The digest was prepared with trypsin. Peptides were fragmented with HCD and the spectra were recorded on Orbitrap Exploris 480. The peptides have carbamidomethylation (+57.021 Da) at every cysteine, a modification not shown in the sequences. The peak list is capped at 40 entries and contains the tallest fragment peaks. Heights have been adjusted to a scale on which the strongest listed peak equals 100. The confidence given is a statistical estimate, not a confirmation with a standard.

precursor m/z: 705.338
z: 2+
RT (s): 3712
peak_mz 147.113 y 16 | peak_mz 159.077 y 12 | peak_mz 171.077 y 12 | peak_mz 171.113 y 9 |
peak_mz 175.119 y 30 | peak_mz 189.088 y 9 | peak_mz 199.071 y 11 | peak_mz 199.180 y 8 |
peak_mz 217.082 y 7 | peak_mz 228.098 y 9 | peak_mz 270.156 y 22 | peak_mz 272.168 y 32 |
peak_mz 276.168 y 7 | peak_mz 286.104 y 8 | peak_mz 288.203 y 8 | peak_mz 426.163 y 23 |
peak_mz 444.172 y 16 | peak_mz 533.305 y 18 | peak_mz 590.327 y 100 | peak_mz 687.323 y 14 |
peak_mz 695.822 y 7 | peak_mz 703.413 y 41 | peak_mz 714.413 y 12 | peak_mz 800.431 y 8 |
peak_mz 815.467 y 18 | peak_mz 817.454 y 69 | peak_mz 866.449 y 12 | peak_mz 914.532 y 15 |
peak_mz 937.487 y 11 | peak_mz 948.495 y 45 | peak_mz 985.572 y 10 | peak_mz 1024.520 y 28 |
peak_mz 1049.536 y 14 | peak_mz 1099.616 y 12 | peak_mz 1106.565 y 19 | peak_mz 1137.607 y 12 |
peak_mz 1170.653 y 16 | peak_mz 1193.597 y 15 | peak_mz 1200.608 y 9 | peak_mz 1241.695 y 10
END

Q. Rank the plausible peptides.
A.
1. ESSGTMNLGGSLTR, probability 0.99

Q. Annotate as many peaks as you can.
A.
int(GT) 159.077
int(LG) 171.113
y1 175.119
a2 189.088
b2-H2O 199.071
b2 217.082
y2 276.168
b3-H2O 286.104
b5-H2O 444.172
y5 533.305
y6 590.327
y7 703.413
y8-NH3 800.431
y8 817.454
y9 948.495
y10 1049.536
y11 1106.565
y12 1193.597